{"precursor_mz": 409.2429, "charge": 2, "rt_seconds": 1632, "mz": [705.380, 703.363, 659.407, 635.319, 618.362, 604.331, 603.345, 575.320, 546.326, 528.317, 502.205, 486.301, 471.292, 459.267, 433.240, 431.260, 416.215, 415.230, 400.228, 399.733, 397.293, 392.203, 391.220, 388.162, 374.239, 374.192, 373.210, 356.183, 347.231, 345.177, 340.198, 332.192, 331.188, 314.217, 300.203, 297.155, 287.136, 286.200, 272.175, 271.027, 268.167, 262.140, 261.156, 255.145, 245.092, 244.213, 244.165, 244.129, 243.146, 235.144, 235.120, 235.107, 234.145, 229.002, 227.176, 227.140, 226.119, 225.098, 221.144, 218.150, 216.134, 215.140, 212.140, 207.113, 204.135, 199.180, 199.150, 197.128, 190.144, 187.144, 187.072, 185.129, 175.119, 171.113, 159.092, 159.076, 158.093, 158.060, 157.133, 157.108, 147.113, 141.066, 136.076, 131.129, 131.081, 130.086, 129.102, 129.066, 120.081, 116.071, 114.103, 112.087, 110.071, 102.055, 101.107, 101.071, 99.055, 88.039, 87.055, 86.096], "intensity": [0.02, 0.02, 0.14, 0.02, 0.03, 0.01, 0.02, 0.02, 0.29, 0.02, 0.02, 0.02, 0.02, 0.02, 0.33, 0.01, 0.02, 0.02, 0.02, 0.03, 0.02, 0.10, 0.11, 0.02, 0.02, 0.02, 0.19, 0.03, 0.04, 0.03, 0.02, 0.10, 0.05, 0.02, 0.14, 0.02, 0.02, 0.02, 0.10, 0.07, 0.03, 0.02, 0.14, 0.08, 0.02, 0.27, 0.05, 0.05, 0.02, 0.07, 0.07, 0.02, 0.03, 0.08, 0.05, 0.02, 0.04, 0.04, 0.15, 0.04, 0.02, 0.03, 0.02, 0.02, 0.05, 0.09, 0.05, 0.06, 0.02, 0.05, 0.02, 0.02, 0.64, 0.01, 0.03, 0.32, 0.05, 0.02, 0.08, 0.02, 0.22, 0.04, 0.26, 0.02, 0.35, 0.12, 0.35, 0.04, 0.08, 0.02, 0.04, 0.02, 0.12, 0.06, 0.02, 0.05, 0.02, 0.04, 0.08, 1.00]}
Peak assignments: 147.11 is y1+ +K; 261.16 is y2+ +N; 332.19 is y3+ +A; 433.24 is y4+ +T; 546.33 is y5+ +I; 659.41 is y6+ +I; 159.08 is b2+ +SA; 129.10 is y1-H2O+; 130.09 is y1-NH3+; 243.15 is y2-H2O+; 244.13 is y2-NH3+; 415.23 is y4-H2O+; 416.22 is y4-NH3+; 528.32 is y5-H2O+; 141.07 is b2-H2O+; 131.08 is a2+; 244.17 is a3+; 287.14 is internal-TAN; 86.10 is imm. L/I; 87.06 is imm. N; 101.11 is imm. K
Interpretation: SAIITANK 99%
Modified residues: none | Molecular formula: C35H64N10O12 | Calculated monoisotopic mass: 816.4705 Da | Error: +0.9 ppm | Intensity explained: 46% | Bond coverage: 6 of 7 | Protein match: Serine-threonine-isoleucine rich protein (EHI_098510, C4LXD1) | Organism: Entamoeba histolytica | Order not fixed by the main ion series: S1-A2

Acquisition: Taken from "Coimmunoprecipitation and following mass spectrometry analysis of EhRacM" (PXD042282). Sample source (organism): Entamoeba histolytica HM-1:IMSS. The sample: strain: HM-1:IMSS; material: trophozoites; genotype: empty vector (pEhEx-HA mock); treatment: DSP crosslinking; medium: BIS medium; extract: anti-HA co-immunoprecipitation eluate. The protein sample was treated with trypsin for digestion. Measurements were performed with Orbitrap Fusion Lumos as the instrument.